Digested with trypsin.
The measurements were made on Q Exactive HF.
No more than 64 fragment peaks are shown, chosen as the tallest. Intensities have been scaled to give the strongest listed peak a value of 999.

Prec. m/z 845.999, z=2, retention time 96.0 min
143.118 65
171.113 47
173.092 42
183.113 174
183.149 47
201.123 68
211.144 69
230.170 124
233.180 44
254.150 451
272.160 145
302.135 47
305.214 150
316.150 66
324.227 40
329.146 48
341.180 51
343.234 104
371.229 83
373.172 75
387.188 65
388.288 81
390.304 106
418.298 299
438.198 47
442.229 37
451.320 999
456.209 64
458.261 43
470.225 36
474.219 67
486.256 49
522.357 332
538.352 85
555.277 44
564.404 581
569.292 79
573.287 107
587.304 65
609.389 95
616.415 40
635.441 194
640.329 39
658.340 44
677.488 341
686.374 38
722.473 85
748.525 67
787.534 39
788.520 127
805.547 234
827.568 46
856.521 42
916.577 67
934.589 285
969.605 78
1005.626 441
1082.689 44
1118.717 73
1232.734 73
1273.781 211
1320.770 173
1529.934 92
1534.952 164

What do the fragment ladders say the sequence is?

The precursor is at m/z 845.999, its charge is 2+, and its neutral mass is 1689.983 Da.

y series (read from the C-terminus; start 19.018, water plus a proton):
y1 451.320: +432.302 = K(+304.21)
y2 564.404: +113.084 = L/I
y3 677.488: +113.084 = L/I
y4 805.547: +128.059 = Q
y5 934.589: +129.042 = E
y6 1005.626: +71.037 = A
y7 1118.717: +113.091 = L/I
y9 1320.770: +202.053 = a gap that may be D + S (this step gives no order)
Between the last y ion and the whole peptide (MH+): 370.22 = unidentified residues

b ions, from the N-terminus, starting at a proton (1.007):
b2 201.123: +200.116 = a gap that may be L/I + S, or T + V (this step gives no order)
b3 272.160: +71.037 = A
b4 371.229: +99.069 = V
b5 458.261: +87.032 = S
b6 573.287: +115.026 = D
b7 686.374: +113.087 = L/I

These singly charged ions give only part of the sequence: {200.116}AVSDLAEQLLK(tmtpro). L = Leu or Ile.

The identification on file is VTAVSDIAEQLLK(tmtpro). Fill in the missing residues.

200.116 Da is VT, whose residues add up to 200.116.
Calculated mass 1689.984 Da; observed 1689.983 Da.

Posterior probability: 99%
Explained peaks:
y1 451.320
y2 564.404
y3 677.488
y4 805.547
y5 934.589
y6 1005.626
y7 1118.717
y9 1320.770
b2 201.123
b3 272.160
b4 371.229
b5 458.261
b6 573.287
b7 686.374
y4-H2O 787.534
y4-NH3 788.520
y5-H2O 916.577
b2-H2O 183.113
b3-H2O 254.150
b6-H2O 555.277
a4 343.234
int(AV-CO) 143.118
int(AV) 171.113
int(TA) 173.092
int(VSD) 302.135
int(SDI) 316.150
int(AEQ) 329.146
int(AVSD) 373.172
int(SDIA) 387.188
int(IAEQ) 442.229
intact tag 305.214